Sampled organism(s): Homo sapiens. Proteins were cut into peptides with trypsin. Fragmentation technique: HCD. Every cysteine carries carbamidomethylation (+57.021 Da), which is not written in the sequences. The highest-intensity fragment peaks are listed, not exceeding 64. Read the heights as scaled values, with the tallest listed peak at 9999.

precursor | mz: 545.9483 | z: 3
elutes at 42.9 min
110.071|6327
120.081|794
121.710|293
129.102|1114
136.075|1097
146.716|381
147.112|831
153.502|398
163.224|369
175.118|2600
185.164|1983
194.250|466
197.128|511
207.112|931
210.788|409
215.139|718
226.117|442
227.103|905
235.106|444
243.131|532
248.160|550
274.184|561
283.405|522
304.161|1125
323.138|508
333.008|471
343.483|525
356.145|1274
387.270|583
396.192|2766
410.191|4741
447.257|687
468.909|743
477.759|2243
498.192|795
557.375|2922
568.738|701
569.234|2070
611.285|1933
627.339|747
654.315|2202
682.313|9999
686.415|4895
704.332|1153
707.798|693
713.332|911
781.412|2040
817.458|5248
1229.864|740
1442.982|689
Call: (pyro)-QDRDALHMEGLIVR (99%)
From protein: Protein fem-1 homolog B (FEM1B, Q9UK73); Protein positions: 319-332; Neutral mass: 1634.823 Da
Peak assignments:
m/z 110.071: H immonium
m/z 175.118: y1+
m/z 274.184: y2+
m/z 387.270: y3+
m/z 410.191: b7++
m/z 477.759: y8++
m/z 498.192: b4+
m/z 557.375: y5+
m/z 568.738: b10++
m/z 569.234: b5+
m/z 627.339: y11++
m/z 654.315: a6+
m/z 682.313: b6+
m/z 686.415: y6+
m/z 817.458: y7+